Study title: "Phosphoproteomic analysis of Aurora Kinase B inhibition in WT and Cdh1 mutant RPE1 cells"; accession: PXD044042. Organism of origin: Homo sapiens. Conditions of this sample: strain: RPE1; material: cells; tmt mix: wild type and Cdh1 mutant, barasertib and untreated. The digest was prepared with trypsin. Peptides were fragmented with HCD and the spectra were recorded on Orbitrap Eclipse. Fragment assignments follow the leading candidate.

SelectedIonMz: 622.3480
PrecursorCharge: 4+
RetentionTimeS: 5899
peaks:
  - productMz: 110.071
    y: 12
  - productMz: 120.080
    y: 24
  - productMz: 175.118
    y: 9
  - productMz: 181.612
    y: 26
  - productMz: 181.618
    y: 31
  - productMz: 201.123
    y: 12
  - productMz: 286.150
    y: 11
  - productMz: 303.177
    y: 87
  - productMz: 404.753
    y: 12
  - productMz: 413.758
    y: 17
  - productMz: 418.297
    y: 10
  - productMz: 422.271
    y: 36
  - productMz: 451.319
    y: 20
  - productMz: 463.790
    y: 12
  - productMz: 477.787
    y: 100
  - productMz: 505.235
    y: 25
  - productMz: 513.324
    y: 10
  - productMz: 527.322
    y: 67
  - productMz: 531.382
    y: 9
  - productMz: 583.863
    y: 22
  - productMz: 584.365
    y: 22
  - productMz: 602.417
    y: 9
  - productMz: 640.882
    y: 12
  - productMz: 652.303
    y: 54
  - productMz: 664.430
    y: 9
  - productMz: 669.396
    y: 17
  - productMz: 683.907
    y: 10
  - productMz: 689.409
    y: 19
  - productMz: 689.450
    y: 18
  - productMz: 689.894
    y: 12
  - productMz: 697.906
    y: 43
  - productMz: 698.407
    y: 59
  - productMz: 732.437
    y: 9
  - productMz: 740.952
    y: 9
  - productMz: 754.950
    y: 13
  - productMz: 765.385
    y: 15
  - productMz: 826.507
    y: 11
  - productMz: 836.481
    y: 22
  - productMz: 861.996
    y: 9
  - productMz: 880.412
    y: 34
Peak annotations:
b(6)++	477.787
y(2)	303.177
b(7)++	527.322
b(11)++ iso1	698.407
y(5)	652.303
b(11)++	697.906
y(7)	880.412
y(4)	505.235
imm F	120.080
b(8)++ iso1	584.365
b(8)++	583.863
b(4)	689.450
b(5)++	413.758
b(10)++	669.396
y(6)	765.385
b(5)-H2O++	404.753
b(9)++	640.882
imm H	110.071
y(2)-NH3	286.150
b(5)	826.507
b(1)	418.297
y(1)	175.118
b(3)	602.417
b(2)	531.382
Proposed peptide: [TMTpro]-IIASHQVLNGGIVDIFSDQR (0.99)
Mods: a TMTpro tag on the N-terminus
Elemental formula: C104[13C]7H181N29[15N]2O33
Precursor mass error: +0.6 ppm
Share of listed intensity explained: 73%
Bonds covered: 17 of 19
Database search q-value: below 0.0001
Precursor neutral mass: 2485.363 Da